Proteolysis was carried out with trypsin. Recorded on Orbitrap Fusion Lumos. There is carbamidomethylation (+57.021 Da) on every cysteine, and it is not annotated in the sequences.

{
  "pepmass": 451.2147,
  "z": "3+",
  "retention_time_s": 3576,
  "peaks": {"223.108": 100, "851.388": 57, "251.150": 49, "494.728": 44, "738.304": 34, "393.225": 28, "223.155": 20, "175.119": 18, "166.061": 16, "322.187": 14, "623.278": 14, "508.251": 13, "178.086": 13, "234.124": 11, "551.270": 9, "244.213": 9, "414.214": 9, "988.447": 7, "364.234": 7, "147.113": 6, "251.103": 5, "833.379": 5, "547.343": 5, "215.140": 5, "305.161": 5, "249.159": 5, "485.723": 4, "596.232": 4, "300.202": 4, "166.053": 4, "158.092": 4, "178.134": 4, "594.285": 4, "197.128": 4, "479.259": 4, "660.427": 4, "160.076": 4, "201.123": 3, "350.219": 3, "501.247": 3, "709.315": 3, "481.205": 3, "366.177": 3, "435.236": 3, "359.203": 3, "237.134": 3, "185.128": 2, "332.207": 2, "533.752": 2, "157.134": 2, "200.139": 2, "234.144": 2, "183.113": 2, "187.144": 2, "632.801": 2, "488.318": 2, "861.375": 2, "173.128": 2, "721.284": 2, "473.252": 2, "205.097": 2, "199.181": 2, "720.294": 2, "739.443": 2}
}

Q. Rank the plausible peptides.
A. SYLHLDDDAFR [0.99]

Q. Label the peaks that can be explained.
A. 158.092 (y1-NH3), 175.119 (y1), 223.108 (a2), 223.155 (internal LH-CO), 251.103 (b2), 251.150 (internal LH), 305.161 (y2-NH3), 322.187 (y2), 364.234 (internal LHL), 366.177 (internal HLD), 393.225 (y3), 414.214 (internal YLH), 473.252 (a4), 479.259 (internal LHLD), 481.205 (internal HLDD), 485.723 (y8-H2O 2+), 494.728 (y8 2+), 501.247 (b4), 508.251 (y4), 551.270 (y9 2+), 623.278 (y5), 632.801 (y10 2+), 720.294 (y6-H2O), 721.284 (y6-NH3), 738.304 (y6), 833.379 (y7-H2O), 851.388 (y7), 988.447 (y8)